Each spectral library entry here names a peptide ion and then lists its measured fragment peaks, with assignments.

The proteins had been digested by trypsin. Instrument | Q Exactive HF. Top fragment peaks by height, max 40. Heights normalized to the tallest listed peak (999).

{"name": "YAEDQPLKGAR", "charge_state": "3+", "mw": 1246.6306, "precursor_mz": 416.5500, "MZ": [120.081, 127.087, 129.066, 129.102, 130.086, 136.075, 143.117, 147.112, 155.081, 157.108, 158.092, 159.091, 173.092, 175.119, 183.149, 201.086, 201.122, 207.111, 226.120, 227.065, 229.154, 235.114, 242.186, 244.092, 262.151, 275.207, 288.202, 303.177, 329.155, 386.178, 431.270, 448.229, 469.215, 487.221, 530.268, 544.352, 604.362, 641.410, 691.314, 719.389], "abundance": [89, 57, 65, 898, 113, 999, 53, 105, 62, 60, 109, 179, 138, 430, 63, 75, 70, 147, 55, 55, 284, 61, 59, 111, 131, 53, 54, 138, 87, 75, 139, 150, 151, 128, 76, 78, 101, 435, 150, 55], "ann": ["", "", "", "", "", "Y immonium", "", "", "", "y1-H2O", "y1-NH3", "", "", "y1", "", "", "", "a2", "", "", "", "", "", "", "", "", "", "y3", "", "", "y4", "", "", "", "", "y5", "", "y6", "", ""]}
Confidence: 99%

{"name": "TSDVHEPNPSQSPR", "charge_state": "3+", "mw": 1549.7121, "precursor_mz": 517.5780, "MZ": [129.102, 134.045, 136.062, 136.075, 143.082, 156.077, 158.093, 161.092, 173.129, 175.119, 187.108, 189.087, 216.766, 221.077, 237.135, 239.114, 244.127, 244.167, 255.146, 260.089, 267.109, 272.172, 299.062, 352.163, 359.207, 366.177, 481.202, 487.262, 540.241, 572.275, 574.292, 657.367, 669.282, 671.347, 685.359, 728.398, 756.401, 785.424, 813.420, 882.440], "abundance": [999, 190, 170, 225, 136, 156, 161, 243, 157, 486, 128, 201, 183, 203, 145, 212, 139, 165, 282, 148, 189, 270, 246, 164, 159, 139, 137, 397, 128, 193, 383, 227, 206, 561, 230, 132, 179, 126, 175, 308], "ann": ["", "", "", "", "", "", "y1-NH3", "a2", "", "y1", "", "b2", "", "", "VH internal", "HE-CO internal", "", "", "y2-NH3", "", "HE internal", "y2", "", "DVH internal", "y3", "VHE internal", "DVHE internal", "y4", "b5", "", "y5", "", "b6", "y6", "", "", "", "", "", "y8"]}
Confidence: 99%